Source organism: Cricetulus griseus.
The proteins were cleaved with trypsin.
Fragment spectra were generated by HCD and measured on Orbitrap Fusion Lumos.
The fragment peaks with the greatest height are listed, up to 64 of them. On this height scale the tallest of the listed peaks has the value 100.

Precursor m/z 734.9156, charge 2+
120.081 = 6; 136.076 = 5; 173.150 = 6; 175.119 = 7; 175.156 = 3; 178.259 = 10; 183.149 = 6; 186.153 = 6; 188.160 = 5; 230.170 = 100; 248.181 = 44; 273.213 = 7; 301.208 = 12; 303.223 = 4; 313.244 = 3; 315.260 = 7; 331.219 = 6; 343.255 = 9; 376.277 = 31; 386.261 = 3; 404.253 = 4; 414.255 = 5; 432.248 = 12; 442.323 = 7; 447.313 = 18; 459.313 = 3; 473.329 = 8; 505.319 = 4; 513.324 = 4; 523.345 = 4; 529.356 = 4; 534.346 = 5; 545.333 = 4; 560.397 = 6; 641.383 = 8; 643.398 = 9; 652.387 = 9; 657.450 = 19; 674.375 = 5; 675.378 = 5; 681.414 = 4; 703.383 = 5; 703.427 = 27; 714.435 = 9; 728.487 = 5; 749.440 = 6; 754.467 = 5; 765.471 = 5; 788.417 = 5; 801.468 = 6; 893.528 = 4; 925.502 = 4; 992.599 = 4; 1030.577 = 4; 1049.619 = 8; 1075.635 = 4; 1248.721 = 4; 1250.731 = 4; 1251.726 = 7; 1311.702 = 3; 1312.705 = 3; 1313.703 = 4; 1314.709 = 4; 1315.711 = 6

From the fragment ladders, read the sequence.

Since the precursor at m/z 734.9156 has charge 2+, its neutral mass is 1467.817 Da.

y ions in order from the C-terminus, measured from water plus a proton (19.018):
y1 376.277: +357.259 = K(+229.16)
y2 447.313: +71.036 = A
y3 534.346: +87.033 = S
y4 681.414: +147.068 = F
Going from the last y ion to the whole peptide (MH+): 787.41 = an unassigned stretch

b ions in order from the N-terminus, measured from a proton (1.007):
b1 301.208: +300.201 = A with the terminal +229.16
b2 432.248: +131.040 = M
b3 545.333: +113.085 = L/I
b4 674.375: +129.042 = E
b5 788.417: +114.042 = N

With a calculated mass of 1467.816 Da, (tmt)-AMIENFSAK(tmt) is the matched peptide. The mass differences alone cannot distinguish L from I.

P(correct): 99%
Peaks accounted for: y(1) 376.277; y(2) 447.313; y(3) 534.346; y(4) 681.414; b(1) 301.208; b(2) 432.248; b(3) 545.333; b(4) 674.375; b(5) 788.417; a(1) 273.213; a(2) 404.253; F immonium 120.081; tag ion 230.170